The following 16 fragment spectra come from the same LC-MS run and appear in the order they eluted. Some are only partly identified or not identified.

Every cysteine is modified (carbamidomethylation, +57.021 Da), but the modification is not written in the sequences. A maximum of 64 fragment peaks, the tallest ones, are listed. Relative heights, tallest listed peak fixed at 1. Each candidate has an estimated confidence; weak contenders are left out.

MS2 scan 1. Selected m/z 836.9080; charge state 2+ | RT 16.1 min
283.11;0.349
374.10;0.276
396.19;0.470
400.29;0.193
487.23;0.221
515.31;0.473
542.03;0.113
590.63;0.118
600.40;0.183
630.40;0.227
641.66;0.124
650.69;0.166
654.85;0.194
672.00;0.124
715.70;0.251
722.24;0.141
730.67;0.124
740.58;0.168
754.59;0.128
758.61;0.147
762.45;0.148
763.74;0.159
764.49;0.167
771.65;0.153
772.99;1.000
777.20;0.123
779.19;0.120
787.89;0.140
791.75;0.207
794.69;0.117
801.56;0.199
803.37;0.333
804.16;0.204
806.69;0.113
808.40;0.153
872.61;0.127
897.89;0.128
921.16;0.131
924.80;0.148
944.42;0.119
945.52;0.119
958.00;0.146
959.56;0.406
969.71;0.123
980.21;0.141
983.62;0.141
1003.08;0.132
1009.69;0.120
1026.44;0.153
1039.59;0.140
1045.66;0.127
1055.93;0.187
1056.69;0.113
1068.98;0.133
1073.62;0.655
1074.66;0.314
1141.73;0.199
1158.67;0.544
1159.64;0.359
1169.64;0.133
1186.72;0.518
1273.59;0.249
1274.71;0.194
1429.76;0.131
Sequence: [Formyl]-GQCIINSNKDDRPK (0.90)
Explained intensity: 45% | Backbone bonds with an ion: 12 of 13
Peaks accounted for: y_3 = 400.29, y_4 = 515.31, y_5 = 630.40, y_6 = 758.61, y_7 = 872.61, y_8 = 959.56, y_9 = 1073.62, y_10 = 1186.72, y_11(2+) = 650.69, y_12(2+) = 730.67, y_13(2+) = 794.69, b_3 = 374.10, b_4 = 487.23, b_5 = 600.40, b_7 = 801.56, b_10 = 1158.67, b_11 = 1273.59, b_12 = 1429.76, y_10-NH3 = 1169.64, b_9-NH3 = 1026.44, y_9 isotope = 1074.66, b_10 isotope = 1159.64, b_11 isotope = 1274.71

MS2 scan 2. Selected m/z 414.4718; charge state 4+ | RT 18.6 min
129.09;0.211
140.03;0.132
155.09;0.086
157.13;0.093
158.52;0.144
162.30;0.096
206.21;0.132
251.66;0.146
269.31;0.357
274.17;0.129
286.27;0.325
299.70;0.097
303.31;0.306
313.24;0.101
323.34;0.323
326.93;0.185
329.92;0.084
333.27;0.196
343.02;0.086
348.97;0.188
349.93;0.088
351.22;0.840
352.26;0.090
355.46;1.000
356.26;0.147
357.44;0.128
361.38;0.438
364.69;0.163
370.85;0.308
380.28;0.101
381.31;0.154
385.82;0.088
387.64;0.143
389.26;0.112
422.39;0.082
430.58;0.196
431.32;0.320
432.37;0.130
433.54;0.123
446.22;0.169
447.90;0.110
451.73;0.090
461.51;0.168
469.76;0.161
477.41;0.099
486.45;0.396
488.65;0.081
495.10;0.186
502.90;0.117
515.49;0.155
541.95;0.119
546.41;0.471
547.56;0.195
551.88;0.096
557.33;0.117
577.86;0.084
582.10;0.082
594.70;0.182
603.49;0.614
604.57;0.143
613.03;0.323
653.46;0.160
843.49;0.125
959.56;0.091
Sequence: [Formyl]-KGHVSFKPSLDQQR (0.80)
Peaks accounted for: y_2 = 303.31, y_3 = 431.32, y_4 = 546.41, y_7 = 843.49, y_8(2+) = 486.45, y_10(2+) = 603.49, b_3 = 351.22, b_5(2+) = 269.31, b_6(2+) = 343.02, b_10(3+) = 370.85, b_11(2+) = 613.03, a_3 = 323.34, b_1 or y_1-H2O = 157.13, b_3-H2O or b_9(3+) = 333.27, y_7(2+) or a_4 = 422.39, b_3 isotope = 352.26, y_4 isotope = 547.56

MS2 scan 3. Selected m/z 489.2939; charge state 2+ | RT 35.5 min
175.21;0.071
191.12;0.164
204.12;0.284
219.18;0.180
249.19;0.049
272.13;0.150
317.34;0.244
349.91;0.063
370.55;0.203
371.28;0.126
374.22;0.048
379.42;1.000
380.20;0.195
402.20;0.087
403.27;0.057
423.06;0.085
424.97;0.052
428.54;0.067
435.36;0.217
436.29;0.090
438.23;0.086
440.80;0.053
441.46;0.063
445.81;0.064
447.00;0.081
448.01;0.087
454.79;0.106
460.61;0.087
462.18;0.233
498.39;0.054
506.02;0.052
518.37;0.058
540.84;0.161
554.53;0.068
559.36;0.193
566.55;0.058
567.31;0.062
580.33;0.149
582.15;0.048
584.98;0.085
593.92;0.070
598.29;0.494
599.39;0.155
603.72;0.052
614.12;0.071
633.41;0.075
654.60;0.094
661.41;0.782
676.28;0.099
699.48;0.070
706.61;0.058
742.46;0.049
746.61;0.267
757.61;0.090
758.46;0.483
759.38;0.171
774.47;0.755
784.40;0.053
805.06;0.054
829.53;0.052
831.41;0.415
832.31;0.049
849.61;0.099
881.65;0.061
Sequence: RDLLYIGK (0.95)
Explained intensity: 28% | Backbone bonds with an ion: 5 of 7
Peaks accounted for: y_2 = 204.12, y_3 = 317.34, b_2 = 272.13, b_4 = 498.39, b_5 = 661.41, b_6 = 774.47, b_7 = 831.41, a_5 = 633.41, b_7 isotope = 832.31

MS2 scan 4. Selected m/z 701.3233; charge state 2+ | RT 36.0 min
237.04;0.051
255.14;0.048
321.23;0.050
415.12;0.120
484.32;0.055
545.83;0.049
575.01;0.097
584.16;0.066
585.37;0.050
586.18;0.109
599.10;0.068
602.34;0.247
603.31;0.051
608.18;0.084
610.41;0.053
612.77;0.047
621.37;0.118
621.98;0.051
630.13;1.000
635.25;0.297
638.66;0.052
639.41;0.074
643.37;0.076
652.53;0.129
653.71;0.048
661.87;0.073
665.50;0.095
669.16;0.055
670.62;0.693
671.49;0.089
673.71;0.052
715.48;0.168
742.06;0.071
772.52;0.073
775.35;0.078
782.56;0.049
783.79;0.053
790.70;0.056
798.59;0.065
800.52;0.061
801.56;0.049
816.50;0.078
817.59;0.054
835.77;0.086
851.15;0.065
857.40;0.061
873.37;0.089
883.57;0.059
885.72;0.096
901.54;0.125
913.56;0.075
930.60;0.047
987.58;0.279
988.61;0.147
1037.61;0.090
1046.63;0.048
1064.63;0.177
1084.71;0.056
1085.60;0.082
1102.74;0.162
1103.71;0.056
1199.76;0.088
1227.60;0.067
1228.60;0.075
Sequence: [Formyl]-DRDGNTLTYYR (0.85)
Explained intensity: 50% | Backbone bonds with an ion: 10 of 10
Peaks accounted for: y_4 = 602.34, y_5 = 715.48, y_6 = 816.50, y_7 = 930.60, y_8 = 987.58, y_9 = 1102.74, y_10(2+) = 630.13, b_3 = 415.12, b_5 = 586.18, b_7 = 800.52, b_8 = 901.54, b_9 = 1064.63, b_10 = 1227.60, y_2-NH3 = 321.23, y_3-NH3 = 484.32, y_6-H2O = 798.59, y_7-NH3 = 913.56, y_9-H2O = 1084.71, y_9-NH3 = 1085.60, b_7-H2O = 782.56, b_8-H2O = 883.57, b_9-H2O = 1046.63, a_7 = 772.52, y_4 isotope = 603.31, y_8 isotope = 988.61, y_9 isotope = 1103.71

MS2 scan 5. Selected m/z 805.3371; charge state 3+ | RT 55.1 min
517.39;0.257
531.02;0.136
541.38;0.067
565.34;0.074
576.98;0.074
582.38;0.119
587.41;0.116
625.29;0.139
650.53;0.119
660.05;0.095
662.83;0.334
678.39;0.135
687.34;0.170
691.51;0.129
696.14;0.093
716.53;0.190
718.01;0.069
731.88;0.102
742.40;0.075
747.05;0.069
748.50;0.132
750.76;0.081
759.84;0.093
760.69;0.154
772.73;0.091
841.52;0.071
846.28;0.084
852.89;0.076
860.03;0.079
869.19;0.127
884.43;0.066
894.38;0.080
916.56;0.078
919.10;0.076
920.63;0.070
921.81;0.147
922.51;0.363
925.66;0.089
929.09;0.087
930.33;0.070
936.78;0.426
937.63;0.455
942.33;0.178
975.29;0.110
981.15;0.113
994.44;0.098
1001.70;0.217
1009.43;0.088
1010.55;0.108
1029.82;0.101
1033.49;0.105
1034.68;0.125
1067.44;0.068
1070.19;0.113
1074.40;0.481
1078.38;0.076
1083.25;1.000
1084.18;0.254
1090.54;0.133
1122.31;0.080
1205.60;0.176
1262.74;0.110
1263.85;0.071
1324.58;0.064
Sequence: ATFGCHDGYSLDGPEEIECT[Formyl]K (0.85)
Explained intensity: 29% | Backbone bonds with an ion: 10 of 20
Peaks accounted for: y_4 = 565.34, y_5 = 678.39, y_7 = 936.78, y_8 = 1033.49, y_8(2+) = 517.39, y_9 = 1090.54, y_10 = 1205.60, y_11(2+) = 660.05, b_8 = 846.28, b_9 = 1009.43, b_12 = 1324.58, b_12(2+) = 662.83, b_13(2+) = 691.51, b_16(2+) = 869.19, b_17(2+) = 925.66, b_19(2+) = 1070.19, b_16-H2O(2+) = 860.03, b_17-H2O(2+) = 916.56, b_18-H2O(2+) = 981.15

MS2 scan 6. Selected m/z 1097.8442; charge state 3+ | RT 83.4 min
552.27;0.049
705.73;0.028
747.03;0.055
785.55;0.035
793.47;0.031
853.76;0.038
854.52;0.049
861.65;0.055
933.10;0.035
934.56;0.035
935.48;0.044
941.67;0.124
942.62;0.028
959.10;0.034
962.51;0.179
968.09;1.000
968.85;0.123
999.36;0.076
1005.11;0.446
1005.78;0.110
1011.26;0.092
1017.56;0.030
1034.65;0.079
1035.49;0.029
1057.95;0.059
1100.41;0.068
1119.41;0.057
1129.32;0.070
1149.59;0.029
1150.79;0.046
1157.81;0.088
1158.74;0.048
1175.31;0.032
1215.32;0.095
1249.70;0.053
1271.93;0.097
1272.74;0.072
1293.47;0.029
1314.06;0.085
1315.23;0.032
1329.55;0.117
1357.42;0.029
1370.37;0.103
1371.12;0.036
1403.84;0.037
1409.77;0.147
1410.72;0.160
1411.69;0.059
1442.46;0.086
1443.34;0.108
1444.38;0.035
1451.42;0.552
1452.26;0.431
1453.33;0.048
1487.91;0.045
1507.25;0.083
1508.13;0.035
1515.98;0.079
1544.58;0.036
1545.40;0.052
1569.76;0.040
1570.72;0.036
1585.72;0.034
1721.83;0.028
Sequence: FLEPFDIDDHQQ[Deamidated]VHCPYDQLQIYANGK (0.60); else FLEPFDIDDHQ[Deamidated]QVHCPYDQLQIYANGK (0.25)
Localization is not certain.
Peaks accounted for for the first candidate: y_5 = 552.27, y_9 = 1034.65, y_10 = 1149.59, y_12 = 1409.77, y_13 = 1569.76, y_13(2+) = 785.55, y_16(2+) = 968.09, y_19(2+) = 1157.81, y_20(2+) = 1215.32, y_21(2+) = 1271.93, y_24(2+) = 1451.42, y_25(3+) = 1011.26, b_11 = 1357.42, b_13 = 1585.72, b_15(2+) = 941.67, b_21(2+) = 1314.06, b_22(2+) = 1370.37, b_24(2+) = 1487.91, y_9-NH3 = 1017.56, y_25-H2O(2+) = 1507.25, y_22(2+) or a_11 = 1329.55, b_23-H2O(2+) or y_24-NH3(2+) = 1443.34, y_9 isotope = 1035.49, y_12 isotope = 1410.72, y_13 isotope = 1570.72

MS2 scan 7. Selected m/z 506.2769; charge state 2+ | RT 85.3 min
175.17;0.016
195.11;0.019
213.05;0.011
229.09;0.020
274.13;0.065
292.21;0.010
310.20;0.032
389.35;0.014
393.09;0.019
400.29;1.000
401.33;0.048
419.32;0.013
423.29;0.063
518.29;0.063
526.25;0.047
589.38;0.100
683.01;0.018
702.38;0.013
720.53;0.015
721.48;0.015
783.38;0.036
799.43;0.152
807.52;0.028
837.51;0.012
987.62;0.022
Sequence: [Formyl]-LAPLAEDVR (0.85)
Explained intensity: 83% | Backbone bonds with an ion: 6 of 8
Peaks accounted for: y_1 = 175.17, y_2 = 274.13, y_4 = 518.29, y_5 = 589.38, y_7 = 799.43, y_7(2+) = 400.29, b_3 = 310.20, b_4 = 423.29, b_8 = 837.51, b_2-H2O = 195.11, b_3-H2O = 292.21

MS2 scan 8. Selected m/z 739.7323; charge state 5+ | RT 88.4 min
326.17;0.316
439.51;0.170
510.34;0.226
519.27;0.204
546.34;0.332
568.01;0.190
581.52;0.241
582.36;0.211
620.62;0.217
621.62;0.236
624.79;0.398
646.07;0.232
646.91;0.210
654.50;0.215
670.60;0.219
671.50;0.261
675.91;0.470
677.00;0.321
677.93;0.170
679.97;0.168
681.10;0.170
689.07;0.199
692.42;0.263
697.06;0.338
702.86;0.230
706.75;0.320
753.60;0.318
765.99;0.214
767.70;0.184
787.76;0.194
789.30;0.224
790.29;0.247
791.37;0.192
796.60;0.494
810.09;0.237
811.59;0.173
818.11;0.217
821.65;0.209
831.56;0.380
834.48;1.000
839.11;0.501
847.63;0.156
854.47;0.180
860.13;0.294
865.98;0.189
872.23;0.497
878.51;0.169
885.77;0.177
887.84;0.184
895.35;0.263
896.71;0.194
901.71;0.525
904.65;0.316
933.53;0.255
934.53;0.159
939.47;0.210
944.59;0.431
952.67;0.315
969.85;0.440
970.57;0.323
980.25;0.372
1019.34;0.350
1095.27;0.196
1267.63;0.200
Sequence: ADDKVYPGEQYTYMLLATEEQSPGEGDGNCVTR with an M+1 precursor (0.75); else ADDKVYPGEQYTYMLLATEEQ[Deamidated]SPGEGDGNCVTR (0.10)
Either deamidation, or the instrument picked a heavier isotope.
Peaks accounted for for the first candidate: y_8 = 878.51, y_11(2+) = 581.52, y_14(2+) = 753.60, y_15(2+) = 818.11, b_6 = 692.42, b_7 = 789.30, b_13(2+) = 765.99, b_14(2+) = 831.56, b_15(2+) = 887.84, b_16(2+) = 944.59, b_17(2+) = 980.25, b_19(2+) = 1095.27

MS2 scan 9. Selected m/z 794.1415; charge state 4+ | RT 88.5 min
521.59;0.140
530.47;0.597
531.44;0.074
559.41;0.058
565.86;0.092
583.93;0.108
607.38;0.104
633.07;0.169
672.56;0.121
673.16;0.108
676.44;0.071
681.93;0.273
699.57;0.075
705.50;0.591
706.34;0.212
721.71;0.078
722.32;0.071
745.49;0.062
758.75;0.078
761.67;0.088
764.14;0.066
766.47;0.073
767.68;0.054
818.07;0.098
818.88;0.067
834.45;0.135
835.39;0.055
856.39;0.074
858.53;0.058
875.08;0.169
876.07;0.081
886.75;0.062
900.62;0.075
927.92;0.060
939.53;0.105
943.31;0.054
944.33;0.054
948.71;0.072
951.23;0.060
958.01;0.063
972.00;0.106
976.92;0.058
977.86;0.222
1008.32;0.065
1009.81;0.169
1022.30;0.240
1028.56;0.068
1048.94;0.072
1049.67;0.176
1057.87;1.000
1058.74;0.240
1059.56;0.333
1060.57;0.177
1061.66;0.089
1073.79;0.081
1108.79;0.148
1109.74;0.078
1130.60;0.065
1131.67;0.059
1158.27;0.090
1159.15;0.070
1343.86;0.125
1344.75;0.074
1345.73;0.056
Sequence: DKICDLLVANNHFAHFFAPQNLTNMNK with an M+1 precursor (0.50); else DKICDLLVANN[Deamidated]HFAHFFAPQNLTNMNK (0.15); else DKICDLLVAN[Deamidated]NHFAHFFAPQNLTNMNK (0.15)
Peaks accounted for for the first candidate: y_5 = 607.38, y_7 = 834.45, y_9 = 1059.56, y_9(2+) = 530.47, y_10 = 1130.60, y_10(2+) = 565.86, y_13(3+) = 521.59, y_19(2+) = 1108.79, y_20(2+) = 1158.27, b_6 = 745.49, b_7 = 858.53, b_9 = 1028.56, b_15(2+) = 875.08, b_15(3+) = 583.93, b_16(2+) = 948.71, b_16(3+) = 633.07, b_17(2+) = 1022.30, b_17(3+) = 681.93, b_18(2+) = 1057.87, b_18(3+) = 705.50, b_26(3+) = 1009.81, y_7 isotope = 835.39, y_9 isotope = 1060.57, y_10 isotope = 1131.67

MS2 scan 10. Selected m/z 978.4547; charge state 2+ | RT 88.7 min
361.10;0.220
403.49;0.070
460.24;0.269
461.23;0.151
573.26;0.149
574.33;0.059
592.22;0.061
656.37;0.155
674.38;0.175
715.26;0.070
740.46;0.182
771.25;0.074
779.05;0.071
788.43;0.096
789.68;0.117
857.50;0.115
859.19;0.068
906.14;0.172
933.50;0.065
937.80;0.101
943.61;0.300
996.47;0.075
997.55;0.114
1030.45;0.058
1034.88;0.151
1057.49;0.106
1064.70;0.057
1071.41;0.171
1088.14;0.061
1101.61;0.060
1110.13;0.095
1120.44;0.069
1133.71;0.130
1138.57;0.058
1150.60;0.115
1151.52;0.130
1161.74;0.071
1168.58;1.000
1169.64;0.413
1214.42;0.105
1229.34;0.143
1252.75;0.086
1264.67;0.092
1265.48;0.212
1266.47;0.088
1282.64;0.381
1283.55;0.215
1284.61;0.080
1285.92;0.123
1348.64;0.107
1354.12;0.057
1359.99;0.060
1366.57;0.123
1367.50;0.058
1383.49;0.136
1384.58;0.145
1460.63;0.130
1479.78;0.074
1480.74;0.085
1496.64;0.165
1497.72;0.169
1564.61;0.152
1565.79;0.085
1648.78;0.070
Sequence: [Formyl]-FNAVLTNPQGDYDTSTGK (0.85)
Explained intensity: 60% | Backbone bonds with an ion: 8 of 17
Peaks accounted for: y_10 = 1071.41, y_11 = 1168.58, y_12 = 1282.64, y_13 = 1383.49, y_14 = 1496.64, b_3 = 361.10, b_4 = 460.24, b_5 = 573.26, b_6 = 674.38, b_7 = 788.43, b_12 = 1348.64, b_14 = 1564.61, y_11-NH3 = 1151.52, y_12-NH3 = 1265.48, y_13-NH3 = 1366.57, y_14-NH3 = 1479.78, y_16-H2O = 1648.78, b_6-H2O = 656.37, b_9-NH3 = 996.47, a_8 = 857.50, b_5 isotope = 574.33, y_11 isotope = 1169.64, y_12-NH3 isotope = 1266.47, y_12 isotope = 1283.55, y_13-NH3 isotope = 1367.50, y_13 isotope = 1384.58, y_14-NH3 isotope = 1480.74, y_14 isotope = 1497.72, b_14 isotope = 1565.79

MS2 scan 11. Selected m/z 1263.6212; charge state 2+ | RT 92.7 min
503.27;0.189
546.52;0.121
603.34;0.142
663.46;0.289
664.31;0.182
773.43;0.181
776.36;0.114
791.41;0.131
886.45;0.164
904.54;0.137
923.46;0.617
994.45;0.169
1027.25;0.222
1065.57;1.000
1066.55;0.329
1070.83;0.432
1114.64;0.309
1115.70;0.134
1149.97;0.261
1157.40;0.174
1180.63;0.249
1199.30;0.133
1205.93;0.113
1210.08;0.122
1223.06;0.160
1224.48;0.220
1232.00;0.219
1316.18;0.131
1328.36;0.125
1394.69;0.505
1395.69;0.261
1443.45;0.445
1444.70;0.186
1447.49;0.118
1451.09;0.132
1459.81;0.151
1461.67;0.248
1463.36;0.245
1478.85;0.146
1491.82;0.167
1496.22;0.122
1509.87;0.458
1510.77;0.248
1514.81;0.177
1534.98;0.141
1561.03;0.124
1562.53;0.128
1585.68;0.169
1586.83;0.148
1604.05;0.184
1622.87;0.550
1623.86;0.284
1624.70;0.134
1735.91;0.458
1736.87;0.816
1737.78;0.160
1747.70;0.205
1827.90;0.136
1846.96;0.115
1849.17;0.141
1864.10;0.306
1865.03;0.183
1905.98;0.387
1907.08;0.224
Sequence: EVGTPHGIILDS[Formyl]VDAAFICPGSSR (0.90)
Explained intensity: 58% | Backbone bonds with an ion: 14 of 23
Peaks accounted for: y_5 = 503.27, y_6 = 663.46, y_7 = 776.36, y_8 = 923.46, y_9 = 994.45, y_10 = 1065.57, y_11 = 1180.63, y_13 = 1394.69, y_14 = 1509.87, y_15 = 1622.87, y_16 = 1735.91, y_18 = 1905.98, y_20(2+) = 1070.83, y_23(2+) = 1199.30, b_8 = 791.41, b_9 = 904.54, b_14 = 1461.67, b_18 = 1864.10, b_6-H2O = 603.34, b_8-H2O = 773.43, b_11-H2O = 1114.64, b_15-H2O = 1514.81, y_10 isotope = 1066.55, b_11-H2O isotope = 1115.70, y_13 isotope = 1395.69, y_14 isotope = 1510.77, y_15 isotope = 1623.86, b_18 isotope = 1865.03, y_18 isotope = 1907.08

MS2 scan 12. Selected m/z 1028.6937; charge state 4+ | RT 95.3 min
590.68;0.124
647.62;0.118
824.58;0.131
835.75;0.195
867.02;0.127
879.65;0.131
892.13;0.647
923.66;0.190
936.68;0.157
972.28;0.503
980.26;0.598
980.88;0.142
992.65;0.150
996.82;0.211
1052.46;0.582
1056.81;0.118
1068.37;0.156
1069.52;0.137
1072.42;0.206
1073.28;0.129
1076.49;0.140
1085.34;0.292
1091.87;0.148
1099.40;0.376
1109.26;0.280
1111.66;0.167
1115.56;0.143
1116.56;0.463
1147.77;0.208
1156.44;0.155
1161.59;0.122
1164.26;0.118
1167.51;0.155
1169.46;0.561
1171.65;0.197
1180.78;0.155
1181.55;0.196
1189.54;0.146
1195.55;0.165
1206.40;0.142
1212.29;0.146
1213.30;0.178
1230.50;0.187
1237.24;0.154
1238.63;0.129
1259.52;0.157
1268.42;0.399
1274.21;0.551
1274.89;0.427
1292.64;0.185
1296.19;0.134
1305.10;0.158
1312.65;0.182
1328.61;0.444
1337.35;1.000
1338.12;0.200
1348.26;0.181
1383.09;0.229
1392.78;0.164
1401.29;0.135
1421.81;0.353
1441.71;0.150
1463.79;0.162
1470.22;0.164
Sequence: QYWEYQFQHQPSQEECEGSSLSAVFEHFAMM[Oxidation]QR with an M+1 precursor (0.70)
Peaks accounted for: y_17(2+) = 972.28, y_18(2+) = 1052.46, y_19(2+) = 1116.56, y_23(2+) = 1337.35, y_23(3+) = 892.13, y_24(2+) = 1401.29, y_25(3+) = 980.26, y_31(3+) = 1274.21, b_16(2+) = 1085.34, y_9-NH3 = 1195.55, b_8-NH3 = 1156.44, b_9-H2O = 1292.64

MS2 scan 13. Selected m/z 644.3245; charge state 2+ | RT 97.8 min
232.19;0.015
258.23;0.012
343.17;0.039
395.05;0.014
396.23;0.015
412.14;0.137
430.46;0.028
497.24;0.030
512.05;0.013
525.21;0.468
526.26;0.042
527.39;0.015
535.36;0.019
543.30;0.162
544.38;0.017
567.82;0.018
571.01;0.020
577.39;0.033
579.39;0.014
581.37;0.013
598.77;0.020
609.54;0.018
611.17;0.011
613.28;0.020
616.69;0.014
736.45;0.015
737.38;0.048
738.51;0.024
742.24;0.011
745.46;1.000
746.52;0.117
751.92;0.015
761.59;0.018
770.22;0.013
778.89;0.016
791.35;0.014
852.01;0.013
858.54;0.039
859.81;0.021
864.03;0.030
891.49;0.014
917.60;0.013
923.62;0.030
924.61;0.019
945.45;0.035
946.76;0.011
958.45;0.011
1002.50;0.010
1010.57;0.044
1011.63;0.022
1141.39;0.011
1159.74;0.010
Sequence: [Formyl]-WQSIPLCVEK (0.90)
Explained intensity: 72% | Backbone bonds with an ion: 4 of 9
Peaks accounted for: y_4 = 535.36, y_6 = 745.46, y_7 = 858.54, y_8 = 945.45, b_2 = 343.17, b_4 = 543.30, b_3-H2O = 412.14, b_4-H2O = 525.21, b_4 isotope = 544.38, y_6 isotope = 746.52

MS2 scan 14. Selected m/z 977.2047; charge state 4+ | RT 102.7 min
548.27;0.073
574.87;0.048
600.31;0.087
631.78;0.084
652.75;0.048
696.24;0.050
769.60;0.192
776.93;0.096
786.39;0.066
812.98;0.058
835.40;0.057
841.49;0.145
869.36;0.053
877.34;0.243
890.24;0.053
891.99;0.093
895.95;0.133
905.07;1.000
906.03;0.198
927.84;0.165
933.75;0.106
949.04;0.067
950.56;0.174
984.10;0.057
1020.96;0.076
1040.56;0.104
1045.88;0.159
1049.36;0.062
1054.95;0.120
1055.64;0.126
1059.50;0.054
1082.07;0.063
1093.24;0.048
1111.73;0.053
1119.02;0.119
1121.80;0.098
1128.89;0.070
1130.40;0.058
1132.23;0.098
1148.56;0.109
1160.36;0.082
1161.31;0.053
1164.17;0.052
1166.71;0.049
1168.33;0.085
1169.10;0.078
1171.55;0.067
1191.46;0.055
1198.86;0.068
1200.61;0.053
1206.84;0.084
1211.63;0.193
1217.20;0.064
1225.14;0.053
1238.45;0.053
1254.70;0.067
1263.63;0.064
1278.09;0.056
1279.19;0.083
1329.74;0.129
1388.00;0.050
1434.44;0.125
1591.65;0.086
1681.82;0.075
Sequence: QCFSSCHMPLTGYEVWLGTLFQN[Deamidated]PQHGEPSLQR (0.55); else QCFSSCHMPLTGYEVWLGTLFQ[Deamidated]NPQHGEPSLQR (0.30)
Localization is not certain.
Peaks accounted for for the first candidate: y_5 = 600.31, y_7 = 786.39, y_10 = 1148.56, y_10(2+) = 574.87, y_11 = 1263.63, y_16(2+) = 905.07, y_18(2+) = 1054.95, y_22(2+) = 1279.19, y_23(2+) = 1329.74, y_31(3+) = 1206.84, b_7-NH3 = 890.24, b_19-H2O(2+) = 1119.02

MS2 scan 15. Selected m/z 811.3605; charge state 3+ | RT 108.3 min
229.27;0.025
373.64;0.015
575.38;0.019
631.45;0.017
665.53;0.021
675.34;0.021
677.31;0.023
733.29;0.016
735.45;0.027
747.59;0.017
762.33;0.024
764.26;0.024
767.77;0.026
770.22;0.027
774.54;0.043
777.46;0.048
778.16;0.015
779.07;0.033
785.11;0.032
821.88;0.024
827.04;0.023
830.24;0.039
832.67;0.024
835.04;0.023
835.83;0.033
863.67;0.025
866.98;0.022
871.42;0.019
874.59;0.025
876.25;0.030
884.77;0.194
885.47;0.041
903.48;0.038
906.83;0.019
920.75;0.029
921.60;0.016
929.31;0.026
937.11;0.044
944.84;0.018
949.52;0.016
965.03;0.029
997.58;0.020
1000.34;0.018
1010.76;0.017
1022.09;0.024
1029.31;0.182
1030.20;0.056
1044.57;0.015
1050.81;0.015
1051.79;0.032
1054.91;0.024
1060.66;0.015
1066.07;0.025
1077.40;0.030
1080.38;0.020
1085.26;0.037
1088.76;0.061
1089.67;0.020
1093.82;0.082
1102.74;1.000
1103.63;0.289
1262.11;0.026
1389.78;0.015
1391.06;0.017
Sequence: N[Deamidated]GQWNDVPCSTSHLAVCEFPI (0.40); else NGQWN[Deamidated]DVPCSTSHLAVCEFPI (0.05)
Localization is not certain.
Peaks accounted for for the first candidate: y_2 = 229.27, y_6 = 764.26, b_15(2+) = 835.04, b_16(2+) = 884.77, b_18(2+) = 1029.31, b_19(2+) = 1102.74, b_19-H2O(2+) or b_19-NH3(2+) = 1093.82

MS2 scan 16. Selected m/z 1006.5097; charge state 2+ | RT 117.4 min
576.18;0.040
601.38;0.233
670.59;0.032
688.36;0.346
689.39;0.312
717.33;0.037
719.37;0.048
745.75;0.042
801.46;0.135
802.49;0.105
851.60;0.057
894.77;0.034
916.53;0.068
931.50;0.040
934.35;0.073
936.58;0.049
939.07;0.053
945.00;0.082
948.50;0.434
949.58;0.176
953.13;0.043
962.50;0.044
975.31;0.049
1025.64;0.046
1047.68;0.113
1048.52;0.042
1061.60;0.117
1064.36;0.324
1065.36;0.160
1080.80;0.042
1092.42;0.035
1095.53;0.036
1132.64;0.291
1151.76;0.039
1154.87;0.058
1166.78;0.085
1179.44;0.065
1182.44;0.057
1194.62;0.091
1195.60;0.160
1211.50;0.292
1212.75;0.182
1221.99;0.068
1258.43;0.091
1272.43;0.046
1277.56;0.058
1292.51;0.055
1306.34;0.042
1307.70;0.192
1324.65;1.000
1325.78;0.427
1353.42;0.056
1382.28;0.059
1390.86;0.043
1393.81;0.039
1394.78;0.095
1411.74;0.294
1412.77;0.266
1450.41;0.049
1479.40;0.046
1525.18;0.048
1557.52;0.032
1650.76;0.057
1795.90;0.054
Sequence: IDFLNNYALFLSPSAQQA (0.90)
Explained intensity: 60% | Backbone bonds with an ion: 7 of 17
Peaks accounted for: y_6 = 601.38, y_7 = 688.36, y_8 = 801.46, y_9 = 948.50, y_10 = 1061.60, y_11 = 1132.64, b_6 = 717.33, b_10 = 1211.50, b_11 = 1324.65, b_12 = 1411.74, y_9-NH3 = 931.50, b_8-NH3 = 934.35, b_9-NH3 = 1047.68, b_10-NH3 = 1194.62, b_11-NH3 = 1307.70, b_12-H2O = 1393.81, b_12-NH3 = 1394.78, y_9 isotope = 949.58, b_9-NH3 isotope = 1048.52, b_11 isotope = 1325.78, b_12 isotope = 1412.77

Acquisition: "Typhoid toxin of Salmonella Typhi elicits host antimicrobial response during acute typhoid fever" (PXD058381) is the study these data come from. Origin (species): Homo sapiens. Plasma immunodepleted of 14 abundant proteins (MARS-14), acetone precipitated, S-Trap trypsin digestion; nanoLC (125 min gradient, C18) on Orbitrap Elite, label-free quantification with MaxQuant. Recorded for this sample: material: blood plasma, immunodepleted of 14 abundant proteins. The proteins were cleaved with trypsin. Acquisition: CID on LTQ Orbitrap Elite. Low-resolution MS/MS; allow 0.5 m/z on fragment masses.